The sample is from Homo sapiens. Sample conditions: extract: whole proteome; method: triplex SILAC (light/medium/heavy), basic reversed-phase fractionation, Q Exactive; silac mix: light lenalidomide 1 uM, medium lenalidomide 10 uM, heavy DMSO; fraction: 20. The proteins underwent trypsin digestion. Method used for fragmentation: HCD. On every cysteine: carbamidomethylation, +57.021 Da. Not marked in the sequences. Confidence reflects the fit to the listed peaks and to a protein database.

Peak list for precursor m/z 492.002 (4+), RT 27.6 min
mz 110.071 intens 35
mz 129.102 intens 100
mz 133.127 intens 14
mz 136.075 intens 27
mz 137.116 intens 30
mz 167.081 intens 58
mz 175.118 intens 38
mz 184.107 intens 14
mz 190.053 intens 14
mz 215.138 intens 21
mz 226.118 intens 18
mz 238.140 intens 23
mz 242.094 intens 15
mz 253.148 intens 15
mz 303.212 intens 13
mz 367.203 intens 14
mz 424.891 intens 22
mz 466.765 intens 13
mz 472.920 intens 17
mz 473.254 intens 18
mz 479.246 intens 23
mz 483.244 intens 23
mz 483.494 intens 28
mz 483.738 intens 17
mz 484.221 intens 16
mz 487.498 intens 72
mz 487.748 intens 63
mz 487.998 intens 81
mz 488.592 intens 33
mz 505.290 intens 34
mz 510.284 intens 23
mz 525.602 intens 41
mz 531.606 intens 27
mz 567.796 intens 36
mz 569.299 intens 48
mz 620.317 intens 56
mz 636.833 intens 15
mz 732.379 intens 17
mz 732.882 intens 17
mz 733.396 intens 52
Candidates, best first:
1. QMLESNKDSAKLDAMKR (confidence 0.99)
Modifications: none; Formula: C80H141N25O28S2; Calculated monoisotopic mass: 1963.9819 Da; Explained intensity: 55%; Protein: AP-3 complex subunit beta-1 (AP3B1, O00203); Protein's organism: Homo sapiens; Order not fixed by the main ion series: Q1-M2, S5-K7, A10-K11, A14-M15
Fragment matches: [(175.118, "y1"), (242.094, "b2-H2O"), (253.148, "y4++"), (303.212, "y2"), (367.203, "y6++"), (466.765, "y8++"), (484.221, "b4-H2O"), (487.498, "parent-H2O++++"), (487.748, "parent-NH3++++"), (487.998, "parent-NH3++++ iso1"), (488.592, "y13+++"), (505.290, "y4"), (510.284, "y9++"), (531.606, "y14+++"), (567.796, "y10++"), (569.299, "y15+++"), (620.317, "y5"), (732.379, "y13++"), (732.882, "y13++ iso1"), (733.396, "y6")]